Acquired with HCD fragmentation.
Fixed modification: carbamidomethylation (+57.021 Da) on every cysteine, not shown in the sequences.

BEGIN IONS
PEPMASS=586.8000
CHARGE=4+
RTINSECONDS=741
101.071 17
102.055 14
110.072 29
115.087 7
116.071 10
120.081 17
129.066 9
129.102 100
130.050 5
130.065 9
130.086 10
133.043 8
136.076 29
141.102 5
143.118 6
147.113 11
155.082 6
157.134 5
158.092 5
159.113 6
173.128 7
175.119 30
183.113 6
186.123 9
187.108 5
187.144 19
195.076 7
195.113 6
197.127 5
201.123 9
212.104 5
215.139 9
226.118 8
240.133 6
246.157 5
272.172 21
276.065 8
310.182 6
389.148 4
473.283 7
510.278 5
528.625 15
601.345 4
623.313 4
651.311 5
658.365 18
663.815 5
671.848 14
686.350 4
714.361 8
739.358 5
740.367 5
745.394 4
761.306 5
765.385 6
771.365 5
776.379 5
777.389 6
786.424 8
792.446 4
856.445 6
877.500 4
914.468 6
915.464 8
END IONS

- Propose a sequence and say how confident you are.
  KCDLEDERVVGKEQGQNLAR (99%)

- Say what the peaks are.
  [(101.071, "imm. Q"), (102.055, "imm. E"), (133.043, "imm. C(cam)"), (158.092, "y1-NH3"), (175.119, "y1"), (246.157, "y2"), (389.148, "int. CDL"), (473.283, "y4"), (528.625, "y14³⁺"), (601.345, "y5"), (651.311, "b11²⁺"), (658.365, "y6"), (739.358, "y19³⁺"), (761.306, "b6"), (771.365, "b13-NH3²⁺"), (786.424, "y7"), (914.468, "y16²⁺"), (915.464, "y8")]

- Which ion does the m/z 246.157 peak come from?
  For m/z 246.157, the assignment is y2: the last 2 residues (AR), charge 1+.